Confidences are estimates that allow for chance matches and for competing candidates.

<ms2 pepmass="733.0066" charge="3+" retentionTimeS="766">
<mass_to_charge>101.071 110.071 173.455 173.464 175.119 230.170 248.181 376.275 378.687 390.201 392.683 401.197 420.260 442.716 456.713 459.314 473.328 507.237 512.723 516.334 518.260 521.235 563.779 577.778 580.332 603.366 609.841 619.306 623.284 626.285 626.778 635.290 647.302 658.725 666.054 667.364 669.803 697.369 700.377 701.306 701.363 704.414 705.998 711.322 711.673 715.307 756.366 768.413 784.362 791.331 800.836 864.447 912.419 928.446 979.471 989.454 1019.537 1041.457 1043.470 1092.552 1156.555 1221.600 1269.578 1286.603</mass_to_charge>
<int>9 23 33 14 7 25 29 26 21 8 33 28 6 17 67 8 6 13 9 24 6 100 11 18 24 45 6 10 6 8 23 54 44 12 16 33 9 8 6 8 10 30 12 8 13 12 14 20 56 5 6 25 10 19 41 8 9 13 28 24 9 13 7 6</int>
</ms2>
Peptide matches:
1. (tmt)-C(cam)QEHQELDC(cam)TSGM(ox)K(tmt), confident
Formula: C82[13C]8H147N23[15N]2O32S3
Theoretical neutral mass: 2196.0015 Da
Mass error: -1.6 ppm
Intensity explained: 75%
Bond coverage: 12 of 13
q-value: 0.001
Source protein: A-kinase anchor protein 4 (AKAP4, Q5JQC9)
Protein positions: 677-690
Taxon: Homo sapiens
Observed mass: 2195.998 Da
What each peak is: 101.071 imm Q, 110.071 imm H, 230.170 cleaved tag, 376.275 y1, 390.201 b1, 392.683 b4++, 456.713 b5++, 459.314 y2-CH4SO, 512.723 b6-NH3++, 516.334 y3-CH4SO, 518.260 b2, 521.235 b6++, 577.778 b7++, 580.332 y3, 603.366 y4-CH4SO, 619.306 a3, 626.285 b8-H2O++, 626.778 b8-NH3++, 635.290 b8++, 647.302 b3, 667.364 y4, 704.414 y5-CH4SO, 711.673 precursor-CH4SO+++, 715.307 b9++, 756.366 a4, 768.413 y5, 784.362 b4, 800.836 b11-NH3++, 864.447 y6-CH4SO, 912.419 b5, 928.446 y6, 979.471 y7-CH4SO, 1041.457 b6, 1043.470 y7, 1092.552 y8-CH4SO, 1156.555 y8, 1221.600 y9-CH4SO, 1269.578 b8

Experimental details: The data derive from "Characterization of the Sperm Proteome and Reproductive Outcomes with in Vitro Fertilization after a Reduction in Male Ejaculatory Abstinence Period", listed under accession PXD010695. The sample analysed here came from Homo sapiens. Recorded for this sample: material: sperm from semen; clinical group: normal. Proteolysis: trypsin. For these measurements the instrument was Orbitrap Fusion and fragmentation was done by HCD.